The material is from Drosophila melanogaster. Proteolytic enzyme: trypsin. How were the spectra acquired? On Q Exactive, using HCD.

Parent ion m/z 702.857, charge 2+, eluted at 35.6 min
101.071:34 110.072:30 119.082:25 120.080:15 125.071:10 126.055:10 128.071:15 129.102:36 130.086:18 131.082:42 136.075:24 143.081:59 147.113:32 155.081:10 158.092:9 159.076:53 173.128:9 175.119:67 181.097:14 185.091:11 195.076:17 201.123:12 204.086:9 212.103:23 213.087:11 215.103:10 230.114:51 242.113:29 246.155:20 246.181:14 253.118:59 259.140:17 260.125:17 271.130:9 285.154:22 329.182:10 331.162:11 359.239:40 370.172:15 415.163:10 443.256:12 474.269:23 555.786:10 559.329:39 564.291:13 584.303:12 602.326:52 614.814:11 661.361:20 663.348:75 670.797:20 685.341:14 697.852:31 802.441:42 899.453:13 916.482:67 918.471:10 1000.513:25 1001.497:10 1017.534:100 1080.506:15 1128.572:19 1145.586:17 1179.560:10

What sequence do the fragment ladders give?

Converting the precursor at m/z 702.857 (2+) to neutral mass gives 1403.699 Da.

Stepping through the y ions from the C-terminus, beginning from water plus a proton (19.018):
y1 175.119: +156.101 = R
y2 246.155: +71.036 = A
y3 359.239: +113.084 = L/I
y4 474.269: +115.030 = D
y5 602.326: +128.057 = Q
y7 802.441: +200.115 = a gap (could be L/I + S, or T + V, in either order)
y8 916.482: +114.041 = N
y9 1017.534: +101.052 = T
y10 1145.586: +128.052 = Q
Going from the last y ion to the whole peptide (MH+): 259.12 = a gap (could be C + R, or K + M, in either order)

b series read N-terminus first; origin at a proton (1.007):
b2 159.076: +158.069 = a gap (could be A + S, or G + T, in either order)
b3 260.125: +101.049 = T

Partial sequence: [158.069 Da]TQTN[200.115 Da]QDLAR. Leu and Ile weigh the same, so both are written L.

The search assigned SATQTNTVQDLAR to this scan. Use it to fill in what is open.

158.069 Da is SA, whose residues add up to 158.069.
200.115 Da is TV, whose residues add up to 200.116.
Total: 1403.700 Da calculated, 1403.699 Da from the precursor.

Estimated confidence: 0.99
What each peak is:
| m/z | ion |
|---|---|
| 175.12 | y1 |
| 246.16 | y2 |
| 359.24 | y3 |
| 474.27 | y4 |
| 602.33 | y5 |
| 802.44 | y7 |
| 916.48 | y8 |
| 1017.53 | y9 |
| 1145.59 | y10 |
| 159.08 | b2 |
| 260.13 | b3 |
| 158.09 | y1-NH3 |
| 899.45 | y8-NH3 |
| 1000.51 | y9-NH3 |
| 1128.57 | y10-NH3 |
| 564.29 | y10-H2O 2+ |
| 614.81 | y11-H2O 2+ |
| 242.11 | b3-H2O |
| 370.17 | b4-H2O |
| 131.08 | a2 |
| 173.13 | TV-CO internal |
| 201.12 | TV internal |
| 212.10 | TQ-H2O internal |
| 230.11 | TQ internal |
| 329.18 | TVQ internal |
| 331.16 | TQT internal |
| 101.07 | Imm-Q |